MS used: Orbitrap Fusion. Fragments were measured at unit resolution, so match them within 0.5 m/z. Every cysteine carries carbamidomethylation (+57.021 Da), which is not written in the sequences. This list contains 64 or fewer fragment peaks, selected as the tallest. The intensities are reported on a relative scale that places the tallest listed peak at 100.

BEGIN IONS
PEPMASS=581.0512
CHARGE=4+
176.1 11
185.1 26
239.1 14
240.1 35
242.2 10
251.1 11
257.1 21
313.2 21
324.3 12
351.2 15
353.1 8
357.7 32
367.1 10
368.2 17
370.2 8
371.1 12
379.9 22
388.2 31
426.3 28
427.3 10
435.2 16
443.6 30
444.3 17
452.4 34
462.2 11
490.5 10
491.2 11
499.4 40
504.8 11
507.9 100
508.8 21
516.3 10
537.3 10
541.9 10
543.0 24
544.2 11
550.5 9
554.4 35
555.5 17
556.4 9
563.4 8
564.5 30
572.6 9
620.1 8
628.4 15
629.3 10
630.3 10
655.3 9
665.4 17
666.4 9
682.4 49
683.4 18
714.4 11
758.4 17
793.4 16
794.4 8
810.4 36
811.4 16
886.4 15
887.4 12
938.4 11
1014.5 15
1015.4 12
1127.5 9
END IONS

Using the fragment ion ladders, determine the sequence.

In neutral form, the 4+ precursor at m/z 581.0512 has a mass of 2320.176 Da.

y ladder, read from the C-terminal end, beginning with water plus a proton (19.018):
y? 185.1: +166.1 = a stretch of undetermined residues
y? 313.2: +128.1 = K/Q
y? 426.3: +113.1 = L/I
y? 554.4: +128.1 = K/Q
y? 682.4: +128.0 = K/Q
y? 810.4: +128.0 = K/Q
y? 938.4: +128.0 = K/Q
End of the y ladder to MH+: 1382.8 = a stretch of undetermined residues

b series, read from the N-terminus, beginning at a proton (1.007):
b2 251.1: +250.1 = a gap that could be H + L/I, or S + Y
b3 388.2: +137.1 = H
b4 516.3: +128.1 = K/Q
b6 758.4: +242.1 = a gap that could be E + L/I, or K/Q + N
b7 886.4: +128.0 = K/Q
b8 1014.5: +128.1 = K/Q
b9 1127.5: +113.0 = L/I

Joining the ladders at b 1127.5 and y 938.4: 256.3 = perhaps K/Q + K/Q

Together the steps give (250.1 Da)H(K/Q)(242.1 Da)(K/Q)(K/Q)L(256.3 Da)(K/Q)(K/Q)(K/Q)(K/Q)L(K/Q)(166.1 Da), with each open stretch written as its mass. Any L could be I.

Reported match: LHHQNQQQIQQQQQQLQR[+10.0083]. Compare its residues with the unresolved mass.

The gap of 250.1 is LH, calculated 250.143.
The gap of 242.1 is NQ, calculated 242.102.
The gap of 256.3 is QQ, calculated 256.117.
The gap of 166.1 is R[+10.0083], calculated 166.109.
Whole peptide: calculated 2320.177 Da, measured 2320.176.

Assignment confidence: 99%
Fragment annotation:
y1	185.1
y2	313.2
y3	426.3
y4	554.4
y5	682.4
y6	810.4
y7	938.4
b2	251.1
b3	388.2
b4	516.3
b6	758.4
b6^2+	379.9
b7	886.4
b8	1014.5
b8^2+	507.9
b9	1127.5
b9^2+	564.5
b10^2+	628.4
y4-NH3	537.3
y5-NH3	665.4
y6-NH3	793.4
b3-H2O	370.2
y3 M+1	427.3
y4 M+1	555.5
y5-NH3 M+1	666.4
y5 M+1	683.4
y6-NH3 M+1	794.4
y6 M+1	811.4